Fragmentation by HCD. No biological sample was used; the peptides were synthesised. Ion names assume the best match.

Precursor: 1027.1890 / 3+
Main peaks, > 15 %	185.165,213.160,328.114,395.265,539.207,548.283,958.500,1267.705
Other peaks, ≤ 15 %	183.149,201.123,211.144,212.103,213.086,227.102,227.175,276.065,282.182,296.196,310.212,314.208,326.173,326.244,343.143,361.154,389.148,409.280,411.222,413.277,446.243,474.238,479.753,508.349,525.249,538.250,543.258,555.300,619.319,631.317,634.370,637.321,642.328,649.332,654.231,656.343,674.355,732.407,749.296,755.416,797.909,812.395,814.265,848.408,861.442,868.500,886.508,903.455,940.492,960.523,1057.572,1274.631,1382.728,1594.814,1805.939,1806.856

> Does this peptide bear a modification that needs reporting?
Yes; carbamidomethylation on C6 and carbamidomethylation on C10.

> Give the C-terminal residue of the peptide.
K = lysine.

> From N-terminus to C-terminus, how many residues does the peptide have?
Number of residues: 27.

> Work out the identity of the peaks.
[(411.222, "y3 +TYK"), (548.283, "y4 +H"), (619.319, "y5 +A"), (732.407, "y6 +I"), (861.442, "y7 +E"), (958.500, "y8 +P"), (479.753, "y8 2+"), (1057.572, "y9 +V"), (1267.705, "y11 +PL"), (1382.728, "y12 +D"), (1594.814, "y14 +PD"), (797.909, "y14 2+"), (903.455, "y16 2+ +PN"), (213.160, "b2 +VL"), (326.244, "b3 +L"), (413.277, "b4 +S"), (886.508, "b8"), (940.492, "y8-H2O"), (395.265, "b4-H2O"), (508.349, "b5-H2O"), (755.416, "b7-H2O"), (868.500, "b8-H2O"), (185.165, "a2"), (183.149, "internal-PL-CO"), (201.123, "internal-LS"), (211.144, "internal-PL"), (212.103, "internal-PN"), (213.086, "internal-DP"), (227.102, "internal-PE"), (227.175, "internal-LL"), (276.065, "internal-C[Carbamidomethyl]D"), (296.196, "internal-LLS-H2O"), (310.212, "internal-PLV"), (314.208, "internal-LLS"), (326.173, "internal-DPL"), (328.114, "internal-PDD"), (343.143, "internal-SIC[Carbamidomethyl]-H2O"), (361.154, "internal-SIC[Carbamidomethyl]"), (389.148, "internal-LC[Carbamidomethyl]D"), (474.238, "internal-LSIC[Carbamidomethyl]"), (538.250, "internal-PDDPL"), (539.207, "internal-PNPDD"), (637.321, "internal-PDDPLV"), (649.332, "internal-PEIAHT")]

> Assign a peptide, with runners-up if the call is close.
VLLSIC[Carbamidomethyl]SLLC[Carbamidomethyl]DPNPDDPLVPEIAHTYK (prob. 99%)

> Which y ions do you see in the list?
y3, y4, y5, y6, y7, y8, y9, y11, y12, y14 and y16.

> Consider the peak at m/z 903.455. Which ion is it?
The peak at m/z 903.455 is y16 2+: the last 16 residues (PNPDDPLVPEIAHTYK), charge 2+.

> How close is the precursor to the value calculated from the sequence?
The computed m/z is 1027.1875; the error is therefore +1.5 ppm.

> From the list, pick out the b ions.
b2, b3, b4 and b8.